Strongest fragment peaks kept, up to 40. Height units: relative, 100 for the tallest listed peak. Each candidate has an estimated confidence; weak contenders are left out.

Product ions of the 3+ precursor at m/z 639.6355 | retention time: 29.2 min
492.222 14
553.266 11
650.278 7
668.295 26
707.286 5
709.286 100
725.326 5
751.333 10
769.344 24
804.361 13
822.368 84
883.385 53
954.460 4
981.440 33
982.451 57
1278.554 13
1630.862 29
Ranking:
1) HQSVTDTNVILSMDNSR, 0.90
Mods: none | Calculated mass: 1915.9058 Da | Precursor mass error: -11.0 ppm | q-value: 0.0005 | From protein: Keratin, type II cytoskeletal 2 epidermal (KRT2, P35908) | Position in protein: 325-341 | Precursor neutral mass: 1915.885 Da | Residues whose order the peaks leave open: H1-T5, S12-R17
Peak assignments: 709.286 -> y6, 822.368 -> y7, 982.451 -> b9, 883.385 -> b8, 668.295 -> b6, 769.344 -> b7, 804.361 -> y7-H2O, 553.266 -> b5, 751.333 -> b7-H2O, 650.278 -> b6-H2O, 954.460 -> a9

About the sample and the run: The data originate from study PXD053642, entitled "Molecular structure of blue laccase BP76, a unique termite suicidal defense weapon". Material from Neocapritermes taracua was analysed. Purified BP76 reduced with TCEP, alkylated with chloroacetamide, digested with LysC then trypsin; nanoLC on C18 (5–35% ACN, 35 min) coupled to timsTOF SCP, positive-mode DDA PASEF. Experimental condition: material: purified blue laccase BP76 protein; extract: LysC and trypsin digest. The digesting enzyme was trypsin. The data come from timsTOF SCP.